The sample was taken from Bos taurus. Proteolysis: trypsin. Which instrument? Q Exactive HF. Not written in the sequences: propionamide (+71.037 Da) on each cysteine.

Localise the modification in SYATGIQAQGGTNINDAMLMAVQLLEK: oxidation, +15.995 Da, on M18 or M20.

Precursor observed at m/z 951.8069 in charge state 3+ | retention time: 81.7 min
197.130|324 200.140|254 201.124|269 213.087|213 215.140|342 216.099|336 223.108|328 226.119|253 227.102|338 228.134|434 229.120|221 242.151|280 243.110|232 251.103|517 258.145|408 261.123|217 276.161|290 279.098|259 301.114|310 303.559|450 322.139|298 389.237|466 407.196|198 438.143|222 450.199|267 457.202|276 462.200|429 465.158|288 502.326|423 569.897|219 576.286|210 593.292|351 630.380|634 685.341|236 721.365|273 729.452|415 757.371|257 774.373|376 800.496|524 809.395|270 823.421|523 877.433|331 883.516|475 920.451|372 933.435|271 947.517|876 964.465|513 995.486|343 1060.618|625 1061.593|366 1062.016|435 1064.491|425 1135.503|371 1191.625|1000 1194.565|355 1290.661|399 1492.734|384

With the modification at M20, the peptide reads SYATGIQAQGGTNINDAMLM[Oxidation]AVQLLEK. y(8) at 947.517 and y(9) at 1060.618 can be explained by M20 but not by M18.

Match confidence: confident, 98%
Ion assignments: 1191.625 [y(10)]; 947.517 [y(8)]; 630.380 [y(5)]; 1060.618 [y(9)]; 800.496 [y(7)]; 251.103 [b(2)]; 389.237 [y(3)]; 228.134 [NI internal]; 462.200 [b(5)-18]; 502.326 [y(4)]; 729.452 [y(6)]; 258.145 [y(2)-18]; 774.373 [b(8)-18]; 920.451 [b(9)]; 593.292 [b(6)]; 216.099 [TN internal]; 223.108 [a(2)]; 301.114 [NDA internal]; 322.139 [b(3)]; 276.161 [y(2)]; 242.151 [IQ internal]; 457.202 [NIND internal]; 721.365 [b(7)]; 200.140 [NI-28 internal]; 243.110 [QGG internal]